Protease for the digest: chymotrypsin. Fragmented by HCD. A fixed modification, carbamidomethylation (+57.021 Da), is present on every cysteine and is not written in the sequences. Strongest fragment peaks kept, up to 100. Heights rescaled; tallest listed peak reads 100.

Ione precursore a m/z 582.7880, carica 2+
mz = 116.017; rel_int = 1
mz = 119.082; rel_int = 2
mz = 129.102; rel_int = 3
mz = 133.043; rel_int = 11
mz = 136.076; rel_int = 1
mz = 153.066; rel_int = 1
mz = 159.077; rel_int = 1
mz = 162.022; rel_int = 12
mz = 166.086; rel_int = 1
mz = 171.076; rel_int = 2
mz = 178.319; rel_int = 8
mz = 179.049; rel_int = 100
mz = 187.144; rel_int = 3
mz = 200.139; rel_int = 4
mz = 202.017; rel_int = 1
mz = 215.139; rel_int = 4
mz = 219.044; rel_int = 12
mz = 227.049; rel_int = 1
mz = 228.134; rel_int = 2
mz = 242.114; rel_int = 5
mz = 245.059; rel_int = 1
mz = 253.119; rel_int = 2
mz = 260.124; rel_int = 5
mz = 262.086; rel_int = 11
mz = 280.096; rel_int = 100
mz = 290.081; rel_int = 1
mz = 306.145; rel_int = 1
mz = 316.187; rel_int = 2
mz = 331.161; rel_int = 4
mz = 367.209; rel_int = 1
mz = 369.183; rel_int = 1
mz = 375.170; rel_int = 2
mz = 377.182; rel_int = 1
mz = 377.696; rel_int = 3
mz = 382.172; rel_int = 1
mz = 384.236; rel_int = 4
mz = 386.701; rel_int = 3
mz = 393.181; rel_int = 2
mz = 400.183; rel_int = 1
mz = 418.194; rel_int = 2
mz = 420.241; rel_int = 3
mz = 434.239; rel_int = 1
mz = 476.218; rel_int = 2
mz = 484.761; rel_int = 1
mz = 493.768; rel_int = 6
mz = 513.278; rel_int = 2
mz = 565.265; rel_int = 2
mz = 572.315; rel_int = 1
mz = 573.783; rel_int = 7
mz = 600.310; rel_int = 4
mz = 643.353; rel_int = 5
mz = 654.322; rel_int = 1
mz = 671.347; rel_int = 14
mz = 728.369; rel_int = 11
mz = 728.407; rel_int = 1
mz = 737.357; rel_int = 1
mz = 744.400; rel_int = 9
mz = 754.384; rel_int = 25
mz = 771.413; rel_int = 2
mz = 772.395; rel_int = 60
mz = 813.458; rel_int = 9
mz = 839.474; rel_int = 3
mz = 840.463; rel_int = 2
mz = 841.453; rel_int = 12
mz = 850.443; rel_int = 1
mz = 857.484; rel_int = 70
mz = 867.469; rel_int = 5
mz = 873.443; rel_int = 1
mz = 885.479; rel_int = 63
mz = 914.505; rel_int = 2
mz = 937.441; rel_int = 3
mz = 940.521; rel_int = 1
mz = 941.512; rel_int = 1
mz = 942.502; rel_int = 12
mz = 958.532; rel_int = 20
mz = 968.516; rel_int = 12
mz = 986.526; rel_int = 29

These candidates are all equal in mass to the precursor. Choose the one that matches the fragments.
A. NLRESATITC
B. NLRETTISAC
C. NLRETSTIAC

The answer is A, NLRESATITC.

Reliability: 0.99
Fragment annotation: 179.049 (y1), 280.096 (y2), 393.181 (y3), 565.265 (y5), 937.441 (y8), 228.134 (b2), 384.236 (b3), 513.278 (b4), 600.310 (b5), 671.347 (b6), 772.395 (b7), 386.701 (b7++), 885.479 (b8), 986.526 (b9), 493.768 (b9++), 262.086 (y2-H2O), 375.170 (y3-H2O), 476.218 (y4-H2O), 367.209 (b3-NH3), 654.322 (b6-NH3), 754.384 (b7-H2O), 377.696 (b7-H2O++), 867.469 (b8-H2O), 434.239 (b8-H2O++), 968.516 (b9-H2O), 484.761 (b9-H2O++), 200.139 (a2), 572.315 (a5), 643.353 (a6), 744.400 (a7), 857.484 (a8), 958.532 (a9), 573.783 (precursor-H2O++), 159.077 (int(SA)), 187.144 (int(TI-CO)), 215.139 (int(TI)), 242.114 (int(SAT-H2O)), 260.124 (int(SAT)), 316.187 (int(TIT)), 133.043 (immonium C(cam))